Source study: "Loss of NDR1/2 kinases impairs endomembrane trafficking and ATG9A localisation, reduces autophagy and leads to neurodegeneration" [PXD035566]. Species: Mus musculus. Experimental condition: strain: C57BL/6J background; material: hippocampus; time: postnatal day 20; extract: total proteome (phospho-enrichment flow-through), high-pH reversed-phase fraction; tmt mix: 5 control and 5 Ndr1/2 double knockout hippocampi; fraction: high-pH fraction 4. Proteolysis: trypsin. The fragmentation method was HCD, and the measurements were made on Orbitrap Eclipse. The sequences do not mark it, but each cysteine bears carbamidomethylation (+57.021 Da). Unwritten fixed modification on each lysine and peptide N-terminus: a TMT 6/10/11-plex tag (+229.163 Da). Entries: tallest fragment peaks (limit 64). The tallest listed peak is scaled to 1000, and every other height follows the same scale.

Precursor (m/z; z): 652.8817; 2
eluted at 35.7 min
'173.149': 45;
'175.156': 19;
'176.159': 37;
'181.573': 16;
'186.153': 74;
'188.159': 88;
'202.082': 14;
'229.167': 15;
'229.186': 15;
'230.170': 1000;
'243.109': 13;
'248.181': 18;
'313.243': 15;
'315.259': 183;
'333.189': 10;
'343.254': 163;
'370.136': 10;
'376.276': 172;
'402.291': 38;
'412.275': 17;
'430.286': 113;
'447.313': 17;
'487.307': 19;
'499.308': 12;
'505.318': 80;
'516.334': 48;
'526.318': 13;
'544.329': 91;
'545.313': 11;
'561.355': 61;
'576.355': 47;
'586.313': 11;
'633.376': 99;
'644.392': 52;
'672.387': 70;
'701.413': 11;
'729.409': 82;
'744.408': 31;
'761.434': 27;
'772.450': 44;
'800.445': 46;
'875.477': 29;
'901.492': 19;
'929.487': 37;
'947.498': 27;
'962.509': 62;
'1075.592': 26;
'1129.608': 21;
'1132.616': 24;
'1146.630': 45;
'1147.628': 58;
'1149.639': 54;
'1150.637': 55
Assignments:
m/z 376.276: y1+
m/z 505.318: y2+
m/z 576.355: y3+
m/z 633.376: y4+
m/z 761.434: y5+
m/z 875.477: y6+
m/z 962.509: y7+
m/z 343.254: b1+
m/z 430.286: b2+
m/z 544.329: b3+
m/z 672.387: b4+
m/z 729.409: b5+
m/z 800.445: b6+
m/z 929.487: b7+
m/z 487.307: y2-H2O+
m/z 744.408: y5-NH3+
m/z 412.275: b2-H2O+
m/z 526.318: b3-H2O+
m/z 315.259: a1+
m/z 402.291: a2+
m/z 516.334: a3+
m/z 644.392: a4+
m/z 701.413: a5+
m/z 772.450: a6+
m/z 901.492: a7+
m/z 202.082: internal SN
m/z 243.109: internal NQ
m/z 230.170: whole tag
Proposed sequence: LSNQGAEK (0.99)
Chemical formula: C50[13C]8H99N13[15N]2O18; Theoretical neutral mass: 1303.7502 Da; Backbone bonds with an ion: 7 of 7; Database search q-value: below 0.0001; Protein match: Capping protein inhibiting regulator of actin like (Cracdl, E9Q3M9); Location: 1013-1020; Taxon: Mus musculus; Precursor neutral mass: 1303.749 Da; Stretches of unproven order: none